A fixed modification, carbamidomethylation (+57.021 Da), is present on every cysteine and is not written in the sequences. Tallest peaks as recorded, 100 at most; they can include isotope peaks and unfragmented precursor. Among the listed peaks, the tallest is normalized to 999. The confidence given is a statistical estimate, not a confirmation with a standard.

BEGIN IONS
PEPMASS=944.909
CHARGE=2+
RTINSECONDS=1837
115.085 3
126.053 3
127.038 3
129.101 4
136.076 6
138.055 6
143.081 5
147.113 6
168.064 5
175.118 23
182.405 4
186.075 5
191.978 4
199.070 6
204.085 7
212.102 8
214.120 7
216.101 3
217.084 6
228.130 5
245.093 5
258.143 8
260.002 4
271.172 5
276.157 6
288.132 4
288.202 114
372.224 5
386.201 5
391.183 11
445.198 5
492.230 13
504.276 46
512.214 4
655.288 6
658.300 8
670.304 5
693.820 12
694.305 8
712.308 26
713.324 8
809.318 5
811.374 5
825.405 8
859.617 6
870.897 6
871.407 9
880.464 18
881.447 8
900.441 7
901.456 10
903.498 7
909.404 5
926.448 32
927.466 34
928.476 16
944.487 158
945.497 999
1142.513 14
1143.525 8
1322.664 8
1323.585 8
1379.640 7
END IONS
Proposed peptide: AASESGPM(+15.99)SETLGYTDEK
Estimated confidence: very strong, 98%
Intensity explained: 11%; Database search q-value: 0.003
Peak identities: 115.085 (a2), 129.101 (y1-H2O), 136.076 (imm(Y)), 143.081 (b2), 147.113 (y1), 212.102 (b3-H2O), 258.143 (y2-H2O), 276.157 (y2), 391.183 (y3), 492.230 (y4), 655.288 (y5), 693.820 (y12 2+), 694.305 (y6-H2O), 712.308 (y6), 713.324 (y13-H2O 2+), 825.405 (y7), 909.404 (y17 2+), 926.448 (y8), 1142.513 (y10), 1143.525 (y10 isotope), 1379.640 (y13-CH4SO)

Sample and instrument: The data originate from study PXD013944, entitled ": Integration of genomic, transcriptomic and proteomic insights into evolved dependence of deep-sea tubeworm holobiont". Proteins were cut into peptides with trypsin. Acquired on LTQ Orbitrap.